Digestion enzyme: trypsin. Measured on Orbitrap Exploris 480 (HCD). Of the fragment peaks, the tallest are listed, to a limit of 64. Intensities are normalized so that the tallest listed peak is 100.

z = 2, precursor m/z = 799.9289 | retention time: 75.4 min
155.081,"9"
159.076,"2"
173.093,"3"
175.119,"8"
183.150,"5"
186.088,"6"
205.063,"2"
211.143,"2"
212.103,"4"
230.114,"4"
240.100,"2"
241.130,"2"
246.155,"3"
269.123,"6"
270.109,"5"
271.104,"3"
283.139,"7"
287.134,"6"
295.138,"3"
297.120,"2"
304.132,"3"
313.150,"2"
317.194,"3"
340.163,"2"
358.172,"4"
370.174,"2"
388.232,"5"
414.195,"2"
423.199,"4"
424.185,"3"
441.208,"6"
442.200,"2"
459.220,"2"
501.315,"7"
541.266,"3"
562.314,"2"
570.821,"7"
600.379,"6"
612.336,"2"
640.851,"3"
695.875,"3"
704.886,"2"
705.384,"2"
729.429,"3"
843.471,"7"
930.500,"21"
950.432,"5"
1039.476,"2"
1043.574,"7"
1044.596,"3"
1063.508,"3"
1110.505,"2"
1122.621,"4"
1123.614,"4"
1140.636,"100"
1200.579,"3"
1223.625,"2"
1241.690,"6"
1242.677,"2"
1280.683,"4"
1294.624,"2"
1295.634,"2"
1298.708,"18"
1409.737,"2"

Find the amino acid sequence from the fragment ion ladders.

The 2+ precursor at m/z 799.9289 corresponds to a neutral mass of 1597.843 Da.

The y series goes from the C-terminus, and its starting value is water plus a proton (19.018):
y1 175.119: +156.101 = R
y2 246.155: +71.036 = A
y3 317.194: +71.039 = A
y4 388.232: +71.038 = A
y5 501.315: +113.083 = L/I
y6 600.379: +99.064 = V
y7 729.429: +129.050 = E
y8 843.471: +114.042 = N
y9 930.500: +87.029 = S
y10 1043.574: +113.074 = L/I
y11 1140.636: +97.062 = P
y12 1241.690: +101.054 = T
y13 1298.708: +57.018 = G
Step from the final y ion to the whole peptide (MH+): 300.14 = a gap, left open

With a proton (1.007) as the starting point, the b ladder from the N-terminus reads:
b2 173.093: +172.086 = a gap that fits A + T (order open)
b4 358.172: +185.079 = a gap that fits A + N, or G + Q (order open)
b5 459.220: +101.048 = T

From b 173.093, y 1298.708 and the neutral mass: 128.06 = Q

That gives [gap 172.086]QGTPLSNEVLAAAR; these steps do not settle the rest. Read L as L or I.

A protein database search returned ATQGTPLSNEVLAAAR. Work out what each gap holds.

172.086 Da is AT, whose residues add up to 172.085.
Calculated mass 1597.842 Da; observed 1597.843 Da.

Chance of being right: 0.99
Fragment assignments:
1140.636  y11
930.500  y9
1298.708  y13
155.081  b2-H2O
175.119  y1
1043.574  y10
570.821  y11++
843.471  y8
283.139  b3-H2O
501.315  y5
441.208  b5-H2O
600.379  y6
186.088  int(QG)
1241.690  y12
287.134  int(TQG)
269.123  int(TQG-H2O)
183.150  int(PL-CO)
388.232  y4
230.114  int(TQ)
212.103  int(TQ-H2O)
358.172  b4
1123.614  y11-NH3
1122.621  y11-H2O
1280.683  y13-H2O
317.194  y3
173.093  b2
246.155  y2
640.851  y13-H2O++
729.429  y7
541.266  int(PLSNE)
612.336  y12-H2O++
340.163  b4-H2O
459.220  b5
705.384  y14-NH3++
159.076  int(GT)
704.886  y14-H2O++
211.143  int(PL)
1409.737  y14-NH3
442.200  b5-NH3
562.314  y11-NH3++
Probably mixed in: M(ox)GVALAYAEDVDTAR (2+), giving b2 205.063, b3 304.132, y9 1039.476, y10 1110.505, y12 1294.624